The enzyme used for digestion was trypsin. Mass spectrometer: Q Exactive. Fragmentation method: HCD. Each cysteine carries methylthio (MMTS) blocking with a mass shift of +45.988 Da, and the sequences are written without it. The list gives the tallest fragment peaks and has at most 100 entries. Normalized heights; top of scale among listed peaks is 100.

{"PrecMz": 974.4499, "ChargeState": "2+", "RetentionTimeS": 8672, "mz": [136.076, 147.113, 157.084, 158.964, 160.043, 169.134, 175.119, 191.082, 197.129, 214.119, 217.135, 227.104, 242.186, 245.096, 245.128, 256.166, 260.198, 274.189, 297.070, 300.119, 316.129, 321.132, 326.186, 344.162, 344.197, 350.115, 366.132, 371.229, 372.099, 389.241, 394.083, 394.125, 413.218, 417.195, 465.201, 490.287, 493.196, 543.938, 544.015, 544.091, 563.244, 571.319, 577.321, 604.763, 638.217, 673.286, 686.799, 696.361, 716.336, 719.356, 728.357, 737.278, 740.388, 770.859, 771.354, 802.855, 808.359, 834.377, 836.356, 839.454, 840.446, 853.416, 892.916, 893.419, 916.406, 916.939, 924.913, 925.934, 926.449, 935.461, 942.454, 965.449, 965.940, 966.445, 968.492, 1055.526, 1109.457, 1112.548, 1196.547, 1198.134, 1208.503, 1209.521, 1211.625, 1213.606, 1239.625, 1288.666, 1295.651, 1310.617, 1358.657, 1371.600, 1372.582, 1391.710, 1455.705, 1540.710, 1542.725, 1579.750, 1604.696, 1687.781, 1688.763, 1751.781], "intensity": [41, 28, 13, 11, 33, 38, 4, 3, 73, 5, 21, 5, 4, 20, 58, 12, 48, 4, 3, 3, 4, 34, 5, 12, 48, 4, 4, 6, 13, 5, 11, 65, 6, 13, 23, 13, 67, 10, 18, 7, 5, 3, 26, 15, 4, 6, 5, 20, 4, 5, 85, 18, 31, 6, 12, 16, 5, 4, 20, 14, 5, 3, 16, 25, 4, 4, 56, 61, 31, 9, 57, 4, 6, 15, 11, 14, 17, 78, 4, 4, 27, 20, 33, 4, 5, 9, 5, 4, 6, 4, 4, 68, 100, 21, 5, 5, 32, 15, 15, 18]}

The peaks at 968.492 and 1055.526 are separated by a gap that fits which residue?
The separation is 87.034, consistent with serine (S) at residue mass 87.032.

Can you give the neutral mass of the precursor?
Evaluating 2 × (m/z − 1.00728) gives 1946.885 Da.

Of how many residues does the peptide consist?
Peptide length = 17 residues.

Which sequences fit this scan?
VPFCPM[Oxidation]VGSEVYSTEIK
Estimated probability: 99%

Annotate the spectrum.
y1: 147.113
y2: 260.198
y3: 389.241
y4: 490.287
y5: 577.321
y6: 740.388
y7: 839.454
y8: 968.492
y9: 1055.526
y10: 1112.548
y11: 1211.625
y12: 1358.657
y13: 1455.705
y13++: 728.357
y14: 1604.696
y14++: 802.855
y15: 1751.781
y16++: 924.913
b2: 197.129
b3: 344.197
b4: 493.196
b6: 737.278
b7: 836.356
b10: 1109.457
b11: 1208.503
b12: 1371.600
y2-H2O: 242.186
y3-H2O: 371.229
y13-CH4SO: 1391.710
y13-CH4SO++: 696.361
y13-H2O++: 719.356
y14-CH4SO: 1540.710
y14-CH4SO++: 770.859
y15-CH4SO: 1687.781
y16-CH4SO++: 892.916
y16-NH3++: 916.406
b3-H2O: 326.186
b6-CH4SO: 673.286
a2: 169.134
a4: 465.201
a7: 808.359
prec-CH4SO++: 942.454
prec-H2O++: 965.449
prec-NH3++: 965.940
int PF-CO: 217.135
int PM[Oxidation]: 245.096
int PF: 245.128
int PM[Oxidation]V: 344.162
int PFC: 394.125
int PFCPM[Oxidation]: 638.217
imm(Y): 136.076
y16-CH4SO++ iso1: 893.419

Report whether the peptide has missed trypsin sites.
No missed cleavages.

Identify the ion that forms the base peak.
m/z 1455.705 is y13: the last 13 residues (PMVGSEVYSTEIK), charge 1+.

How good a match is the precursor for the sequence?
m/z (calc) = 974.4487; error = +1.3 ppm.

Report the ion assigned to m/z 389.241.
It is y3 at m/z 389.241: the last 3 residues (EIK), charge 1+.